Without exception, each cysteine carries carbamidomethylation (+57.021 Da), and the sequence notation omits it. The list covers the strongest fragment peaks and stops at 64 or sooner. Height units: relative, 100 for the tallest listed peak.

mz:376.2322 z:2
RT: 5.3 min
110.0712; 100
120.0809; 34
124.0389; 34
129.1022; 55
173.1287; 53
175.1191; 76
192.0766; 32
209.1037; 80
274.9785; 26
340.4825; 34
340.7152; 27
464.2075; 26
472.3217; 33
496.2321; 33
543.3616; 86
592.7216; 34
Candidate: AHAVVVR
Chance of being right: 99%
Molecular formula: C33H58N12O8; Mass error: -0.3 ppm; Backbone bonds with an ion: 4 of 6; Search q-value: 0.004; Protein match: Melanotransferrin (MELTF, P08582); Order taken from the database: none
Assigned peaks: 110.0712 (immonium H), 175.1191 (y1), 209.1037 (b2), 340.7152 (y6^2), 472.3217 (y4), 543.3616 (y5)

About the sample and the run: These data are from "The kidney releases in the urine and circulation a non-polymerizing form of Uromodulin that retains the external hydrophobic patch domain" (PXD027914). The sample was obtained from Homo sapiens. The proteins underwent trypsin digestion. MS/MS fragmentation: HCD.